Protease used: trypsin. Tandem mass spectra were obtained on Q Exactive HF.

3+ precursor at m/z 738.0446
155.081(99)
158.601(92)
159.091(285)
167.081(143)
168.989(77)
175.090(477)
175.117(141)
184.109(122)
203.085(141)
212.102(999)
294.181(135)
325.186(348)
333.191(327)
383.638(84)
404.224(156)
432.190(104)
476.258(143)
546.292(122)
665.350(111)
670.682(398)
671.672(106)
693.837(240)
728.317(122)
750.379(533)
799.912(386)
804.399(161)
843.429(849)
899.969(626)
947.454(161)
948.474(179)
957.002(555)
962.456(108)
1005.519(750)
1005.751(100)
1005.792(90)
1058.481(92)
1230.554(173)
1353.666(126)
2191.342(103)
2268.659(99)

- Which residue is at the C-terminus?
  K (lysine).

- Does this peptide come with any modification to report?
  None to report.

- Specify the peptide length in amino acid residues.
  Its length is 21 residues.

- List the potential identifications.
  AMPNLSVIRPADGNETAAAWK
Conf.: confident
Other possibilities: n/a

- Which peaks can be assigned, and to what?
  immonium W at 159.09; a2 at 175.09; PN-28 internal at 184.11; b2 at 203.09; PN internal at 212.10; PNL internal at 325.19; y2 at 333.19; y3 at 404.22; y19^3 at 670.68; y13^2 at 693.84; y14^2 at 750.38; y15^2 at 799.91; y16^2 at 843.43; y17^2 at 899.97; y9 at 947.45; y18-17^2 at 948.47; y18^2 at 957.00; y19^2 at 1005.52; y12 at 1230.55